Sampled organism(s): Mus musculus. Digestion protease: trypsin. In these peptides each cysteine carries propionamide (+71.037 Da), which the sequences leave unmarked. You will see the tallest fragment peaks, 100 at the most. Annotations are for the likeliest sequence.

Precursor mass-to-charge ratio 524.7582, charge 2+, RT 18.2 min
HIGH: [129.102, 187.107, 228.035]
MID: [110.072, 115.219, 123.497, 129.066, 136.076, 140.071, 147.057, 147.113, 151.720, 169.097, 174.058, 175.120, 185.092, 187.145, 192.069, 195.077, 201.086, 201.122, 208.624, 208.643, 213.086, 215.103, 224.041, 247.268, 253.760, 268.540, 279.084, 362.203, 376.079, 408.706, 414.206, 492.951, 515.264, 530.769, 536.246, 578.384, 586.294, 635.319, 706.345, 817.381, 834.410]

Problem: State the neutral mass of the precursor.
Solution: Multiplying (m/z − 1.00728) by 2 gives a neutral mass of 1047.502 Da.

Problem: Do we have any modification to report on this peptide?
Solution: Modifications to report: none.

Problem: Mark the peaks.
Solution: 129.102: y1-H2O | 147.113: y1 | 187.107: a2 | 215.103: b2 | 362.203: y3 | 408.706: y7-H2O²⁺ | 414.206: b4 | 536.246: y4 | 635.319: y5 | 706.345: y6 | 817.381: y7-NH3 | 834.410: y7

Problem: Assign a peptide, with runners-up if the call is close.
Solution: DVQAVCSQK
Probability: 99%